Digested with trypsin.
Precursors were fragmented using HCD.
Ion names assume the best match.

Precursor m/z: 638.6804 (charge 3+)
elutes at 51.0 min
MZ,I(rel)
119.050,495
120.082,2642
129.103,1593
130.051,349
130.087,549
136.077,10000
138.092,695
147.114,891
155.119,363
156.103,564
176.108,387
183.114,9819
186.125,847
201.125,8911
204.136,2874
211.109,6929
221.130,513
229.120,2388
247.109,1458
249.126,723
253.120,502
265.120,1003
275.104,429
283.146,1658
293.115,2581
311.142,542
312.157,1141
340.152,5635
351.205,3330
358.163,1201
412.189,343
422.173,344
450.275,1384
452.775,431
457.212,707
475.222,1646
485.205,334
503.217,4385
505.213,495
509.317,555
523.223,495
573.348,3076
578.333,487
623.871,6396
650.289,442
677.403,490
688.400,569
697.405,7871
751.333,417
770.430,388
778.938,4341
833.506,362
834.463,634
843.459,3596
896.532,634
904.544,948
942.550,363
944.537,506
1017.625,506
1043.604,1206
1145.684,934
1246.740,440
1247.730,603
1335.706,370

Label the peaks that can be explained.
y_1 +K: 147.11
y_2 +G: 204.14
y_3 +F: 351.21
y_3++: 176.11
y_4 +V: 450.28
y_5 +Q: 578.33
y_6 +V: 677.40
y_7 +R: 833.51
y_8 +A: 904.54
y_8++: 452.78
y_9 +L: 1017.63
y_9++: 509.32
y_11 +GA: 1145.68
y_11++: 573.35
y_12 +T: 1246.74
y_12++: 623.87
y_13++ +F: 697.41
y_14++ +Y: 778.94
y_15++ +E: 843.46
b_2 +EV: 229.12
b_3 +E: 358.16
y_1-H2O: 129.10
y_1-NH3: 130.09
y_2-H2O: 186.13
y_13-H2O++: 688.40
y_14-NH3++: 770.43
b_2-H2O: 211.11
b_3-H2O: 340.15
b_4-H2O: 503.22
b_5-H2O: 650.29
b_6-H2O: 751.33
a_2: 201.13
internal FT-CO: 221.13
internal FT: 249.13
internal EY-CO: 265.12
internal EY-H2O: 275.10
internal YF-CO: 283.15
internal EY: 293.12
internal YF: 311.14
internal YFT: 412.19
immonium F: 120.08
immonium Y: 136.08

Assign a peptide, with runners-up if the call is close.
1) EVEYFTGALARVQVFGK | 0.99

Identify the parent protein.
DNA oxidative demethylase ALKBH2 (ALKBH2, Q6NS38), residues 88 to 104.

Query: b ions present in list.
b2 and b3.

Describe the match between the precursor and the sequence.
theoretical_mz=638.6755; error=+7.7 ppm.